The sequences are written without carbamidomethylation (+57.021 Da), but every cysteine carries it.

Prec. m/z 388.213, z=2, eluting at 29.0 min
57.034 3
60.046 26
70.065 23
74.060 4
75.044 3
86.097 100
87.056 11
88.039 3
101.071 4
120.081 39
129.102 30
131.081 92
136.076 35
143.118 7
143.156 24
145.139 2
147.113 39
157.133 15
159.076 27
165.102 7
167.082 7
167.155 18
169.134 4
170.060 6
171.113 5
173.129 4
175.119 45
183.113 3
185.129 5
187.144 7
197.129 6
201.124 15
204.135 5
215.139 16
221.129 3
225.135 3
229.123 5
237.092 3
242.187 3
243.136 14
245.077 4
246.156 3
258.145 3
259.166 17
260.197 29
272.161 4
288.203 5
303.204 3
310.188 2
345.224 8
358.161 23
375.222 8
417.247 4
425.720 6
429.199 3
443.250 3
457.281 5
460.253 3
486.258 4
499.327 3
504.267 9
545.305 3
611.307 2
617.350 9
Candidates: {"SALEDIK": "probable"}
Modified residues: none
Elemental formula: C33H58N8O13
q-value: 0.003
Fragment ions: Imm-L/I (86.097), Imm-D (88.039), y(1)-H2O (129.102), a(2) (131.081), y(1) (147.113), b(2) (159.076), y(2)-H2O (242.187), y(2) (260.197), b(3) (272.161), internal LED (358.161), y(3) (375.222), internal ALED (429.199), y(4)-H2O (486.258), y(4) (504.267), b(6)-H2O (611.307), y(5) (617.350)

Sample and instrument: Recorded for this sample: organism: Physcomitrella patens. Digestion of the proteins employed trypsin. Tandem mass spectra were obtained on Q Exactive.